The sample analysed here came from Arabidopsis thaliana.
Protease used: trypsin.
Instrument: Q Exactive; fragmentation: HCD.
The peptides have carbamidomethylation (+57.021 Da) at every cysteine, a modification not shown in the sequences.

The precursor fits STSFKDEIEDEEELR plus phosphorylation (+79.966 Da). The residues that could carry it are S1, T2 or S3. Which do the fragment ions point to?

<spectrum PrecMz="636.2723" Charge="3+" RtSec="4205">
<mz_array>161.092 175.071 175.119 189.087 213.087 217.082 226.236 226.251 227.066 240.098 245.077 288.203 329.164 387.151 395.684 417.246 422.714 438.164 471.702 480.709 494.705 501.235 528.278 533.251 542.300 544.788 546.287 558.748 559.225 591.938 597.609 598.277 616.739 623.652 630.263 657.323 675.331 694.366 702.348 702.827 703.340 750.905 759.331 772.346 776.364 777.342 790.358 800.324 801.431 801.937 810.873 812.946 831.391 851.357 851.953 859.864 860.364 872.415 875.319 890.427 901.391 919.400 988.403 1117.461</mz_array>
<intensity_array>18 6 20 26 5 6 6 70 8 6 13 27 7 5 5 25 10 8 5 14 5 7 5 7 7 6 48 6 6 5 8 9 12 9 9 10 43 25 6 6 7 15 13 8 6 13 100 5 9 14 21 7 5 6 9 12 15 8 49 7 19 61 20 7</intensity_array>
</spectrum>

What is seen for b2 at 189.087 and y13²⁺ at 859.864 fits S3 and does not fit T2. Checked against b2 at 189.087 and y13²⁺ at 859.864: S3 fits, no fit for S1. STS(ph)FKDEIEDEEELR, modified at S3.

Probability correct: 99%
Interpreted peaks:
161.092  a2
175.119  y1
189.087  b2
217.082  internal-DE-CO
227.066  internal-DE-H2O
245.077  internal-DE
288.203  y2
329.164  y5-H2O²⁺
395.684  y6²⁺
417.246  y3
438.164  b7²⁺
494.705  b8²⁺
528.278  y4-H2O
546.287  y4
559.225  b9²⁺
616.739  b10²⁺
630.263  p-H2O³⁺
657.323  y5-H2O
675.331  y5
702.827  y11²⁺
772.346  y6-H2O
776.364  y12²⁺
777.342  b7-H3PO4
790.358  y6
810.873  y13-H3PO4²⁺
859.864  y13²⁺
860.364  y13²⁺ isotope
875.319  b7
890.427  b8-H3PO4
901.391  y7-H2O
919.400  y7
988.403  b8